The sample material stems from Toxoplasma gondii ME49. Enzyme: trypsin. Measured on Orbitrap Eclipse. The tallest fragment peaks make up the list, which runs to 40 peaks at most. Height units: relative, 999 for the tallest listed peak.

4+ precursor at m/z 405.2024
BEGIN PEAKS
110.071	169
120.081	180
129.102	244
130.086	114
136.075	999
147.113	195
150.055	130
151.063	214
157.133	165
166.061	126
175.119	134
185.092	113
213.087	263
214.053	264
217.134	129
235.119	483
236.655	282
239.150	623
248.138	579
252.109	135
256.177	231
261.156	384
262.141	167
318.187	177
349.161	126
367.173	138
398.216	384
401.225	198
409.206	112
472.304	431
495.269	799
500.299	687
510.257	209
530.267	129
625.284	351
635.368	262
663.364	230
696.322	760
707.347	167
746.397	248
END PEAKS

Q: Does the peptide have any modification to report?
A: Yes, the following: oxidation on M7.

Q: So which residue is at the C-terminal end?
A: Lysine (K)

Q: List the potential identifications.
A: VRPFYTM[+15.9949]PDPHNK
Estimated confidence: confident

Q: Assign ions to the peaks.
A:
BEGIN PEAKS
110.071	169 [imm. H]
120.081	180 [b2-NH3²⁺]
129.102	244 [y1-H2O]
130.086	114 [y1-NH3]
136.075	999 [imm. Y]
147.113	195 [y1]
150.055	130 [?]
151.063	214 [?]
157.133	165 [?]
166.061	126 [?]
175.119	134 [?]
185.092	113 [int. PD-CO]
213.087	263 [int. PD]
214.053	264 [?]
217.134	129 [?]
235.119	483 [int. PH]
236.655	282 [?]
239.150	623 [b2-NH3]
248.138	579 [y4²⁺]
252.109	135 [int. HN]
256.177	231 [b2]
261.156	384 [y2]
262.141	167 [?]
318.187	177 [?]
349.161	126 [int. PHN]
367.173	138 [?]
398.216	384 [y3]
401.225	198 [?]
409.206	112 [?]
472.304	431 [a4]
495.269	799 [y4]
500.299	687 [b4]
510.257	209 [?]
530.267	129 [?]
625.284	351 [?]
635.368	262 [a5]
663.364	230 [b5]
696.322	760 [?]
707.347	167 [y6]
746.397	248 [b6-H2O]
END PEAKS

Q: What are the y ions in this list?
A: y1, y2, y3, y4 and y6.

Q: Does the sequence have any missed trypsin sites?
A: Zero.

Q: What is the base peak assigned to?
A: m/z 136.075 is assigned as imm. Y, that is, the immonium ion of tyrosine.

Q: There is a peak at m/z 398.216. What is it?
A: Assignment for m/z 398.216: y3, i.e. the last 3 residues (HNK), charge 1+.